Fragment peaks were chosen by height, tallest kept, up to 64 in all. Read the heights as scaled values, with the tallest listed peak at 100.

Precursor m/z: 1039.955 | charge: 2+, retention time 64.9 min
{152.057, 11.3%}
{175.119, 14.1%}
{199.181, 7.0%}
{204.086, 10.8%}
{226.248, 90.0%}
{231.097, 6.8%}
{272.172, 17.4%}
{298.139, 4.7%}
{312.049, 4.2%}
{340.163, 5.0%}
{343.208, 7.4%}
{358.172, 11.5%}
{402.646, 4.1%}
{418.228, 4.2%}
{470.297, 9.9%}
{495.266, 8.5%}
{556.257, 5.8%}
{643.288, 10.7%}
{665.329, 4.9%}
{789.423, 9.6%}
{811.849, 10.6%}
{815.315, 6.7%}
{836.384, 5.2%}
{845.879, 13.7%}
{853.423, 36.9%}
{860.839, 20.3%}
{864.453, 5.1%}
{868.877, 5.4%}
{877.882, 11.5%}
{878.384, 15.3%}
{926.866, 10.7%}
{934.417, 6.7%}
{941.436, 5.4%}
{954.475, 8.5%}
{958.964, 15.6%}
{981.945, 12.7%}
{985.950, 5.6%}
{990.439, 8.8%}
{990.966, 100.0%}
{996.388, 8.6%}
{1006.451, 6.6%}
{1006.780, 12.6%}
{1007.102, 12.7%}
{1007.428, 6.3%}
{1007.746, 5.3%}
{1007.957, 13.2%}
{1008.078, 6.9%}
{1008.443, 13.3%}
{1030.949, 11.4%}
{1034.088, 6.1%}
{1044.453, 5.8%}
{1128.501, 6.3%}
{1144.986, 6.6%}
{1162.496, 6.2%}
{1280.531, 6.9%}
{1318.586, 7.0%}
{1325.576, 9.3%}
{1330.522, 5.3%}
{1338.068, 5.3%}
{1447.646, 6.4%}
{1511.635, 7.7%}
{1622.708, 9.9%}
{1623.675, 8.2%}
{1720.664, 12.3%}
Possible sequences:
* IIKDES[Phospho]DDETPISSM[Oxidation]FR [0.95]
Matched intensity: 39%; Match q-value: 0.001; Precursor neutral mass: 2077.895 Da; Residues whose order the peaks leave open: K3-D4, E5-D8, P11-I12, S14-F16
Annotation:
| m/z | ion |
|---|---|
| 175.119 | y1 |
| 556.257 | y4 |
| 643.288 | y5 |
| 853.423 | y7 |
| 954.475 | y8 |
| 926.866 | y15++ |
| 470.297 | b4 |
| 996.388 | b8 |
| 789.423 | y7-CH4SO |
| 1511.635 | y13-H3PO4 |
| 877.882 | y15-H3PO4++ |
| 934.417 | y16-H3PO4++ |
| 1128.501 | b10-H3PO4 |
| 199.181 | a2 |
| 990.966 | precursor-H3PO4++ |
| 1007.957 | precursor-CH4SO++ |
| 1030.949 | precursor-H2O++ |
| 878.384 | y15-H3PO4++ M+1 |

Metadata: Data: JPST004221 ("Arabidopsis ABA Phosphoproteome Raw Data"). The sample was prepared from Arabidopsis thaliana. Peptides were produced with trypsin as the protease. Spectra were acquired by HCD fragmentation; the instrument was Q Exactive.